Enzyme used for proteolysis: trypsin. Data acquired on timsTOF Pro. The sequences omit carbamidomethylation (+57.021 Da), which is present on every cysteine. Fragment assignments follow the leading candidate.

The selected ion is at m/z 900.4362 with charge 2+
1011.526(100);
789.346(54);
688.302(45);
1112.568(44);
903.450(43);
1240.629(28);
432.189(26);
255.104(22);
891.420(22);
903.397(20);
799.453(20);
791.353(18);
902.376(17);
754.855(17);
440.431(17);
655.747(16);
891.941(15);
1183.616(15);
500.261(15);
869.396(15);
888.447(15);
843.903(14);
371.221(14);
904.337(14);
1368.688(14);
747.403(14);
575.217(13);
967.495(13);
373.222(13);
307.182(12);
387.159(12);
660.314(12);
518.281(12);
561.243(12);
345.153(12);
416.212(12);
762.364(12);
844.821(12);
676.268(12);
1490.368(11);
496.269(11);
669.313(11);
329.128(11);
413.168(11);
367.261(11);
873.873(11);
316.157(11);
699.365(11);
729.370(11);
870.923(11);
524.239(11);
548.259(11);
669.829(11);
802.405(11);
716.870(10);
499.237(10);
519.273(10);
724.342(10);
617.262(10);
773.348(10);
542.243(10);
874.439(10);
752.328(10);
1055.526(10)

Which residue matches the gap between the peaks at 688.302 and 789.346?
The peaks are 101.044 apart, matching threonine (T) with residue mass 101.048.

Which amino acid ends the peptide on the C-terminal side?
Lysine (K)

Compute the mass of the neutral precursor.
The expression (m/z − 1.00728) × 2 evaluates to 1798.858 Da.

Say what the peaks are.
y4 = 518.281, y7 +PAI = 799.453, y9 +PD = 1011.526, y10 +T = 1112.568, y11 +A = 1183.616, y12 +G = 1240.629, y14 +GA = 1368.688, y17++ +CAS = 843.903, b3 +LCA = 345.153, b4 +S = 432.189, b7 +GAG = 617.262, b8 +A = 688.302, b9 +T = 789.346, y3-H2O = 371.221, y4-H2O = 500.261, b6-H2O = 542.243, parent-H2O++ = 891.420, parent-NH3++ = 891.941

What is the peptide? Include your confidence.
LCASGAGATPDPAIEEIK - 0.99

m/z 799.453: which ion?
Identity of m/z 799.453: y7 - the last 7 residues (PAIEEIK), charge 1+.